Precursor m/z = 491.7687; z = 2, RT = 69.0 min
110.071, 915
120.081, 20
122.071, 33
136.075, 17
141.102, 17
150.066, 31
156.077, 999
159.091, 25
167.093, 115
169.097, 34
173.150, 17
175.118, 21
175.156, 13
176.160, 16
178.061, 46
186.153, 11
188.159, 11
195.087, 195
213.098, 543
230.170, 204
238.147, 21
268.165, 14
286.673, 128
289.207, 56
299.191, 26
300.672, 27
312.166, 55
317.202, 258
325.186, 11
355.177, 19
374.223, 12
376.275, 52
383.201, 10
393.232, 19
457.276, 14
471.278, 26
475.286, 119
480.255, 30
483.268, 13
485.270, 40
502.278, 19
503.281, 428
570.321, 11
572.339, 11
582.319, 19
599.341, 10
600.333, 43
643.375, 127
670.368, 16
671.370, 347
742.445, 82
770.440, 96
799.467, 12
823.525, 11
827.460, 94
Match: [+229.1629]-SWPAVGH
Probability: 99%
Calculated monoisotopic mass: 981.5235 Da
Explained intensity: 86%
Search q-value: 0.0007
Neutral mass: 981.523 Da
Fragment ions: 110.071 = immonium H, 141.102 = internal PA-CO, 156.077 = y1, 159.091 = immonium W, 169.097 = internal PA, 195.087 = y2-H2O, 213.098 = y2, 230.170 = tag ion, 268.165 = internal PAV, 289.207 = a1, 312.166 = y3, 317.202 = b1, 325.186 = internal PAVG, 355.177 = internal WPA, 383.201 = y4, 475.286 = a2, 480.255 = y5, 485.270 = b2-H2O, 503.281 = b2, 572.339 = a3, 582.319 = b3-H2O, 600.333 = b3, 643.375 = a4, 671.370 = b4, 742.445 = a5, 770.440 = b5, 799.467 = a6, 827.460 = b6

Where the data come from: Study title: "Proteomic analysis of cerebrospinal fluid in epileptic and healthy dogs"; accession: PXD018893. The material is from Canis lupus familiaris. Experimental condition: material: cerebrospinal fluid. Enzyme used for proteolysis: trypsin. These spectra were measured on Q Exactive Plus.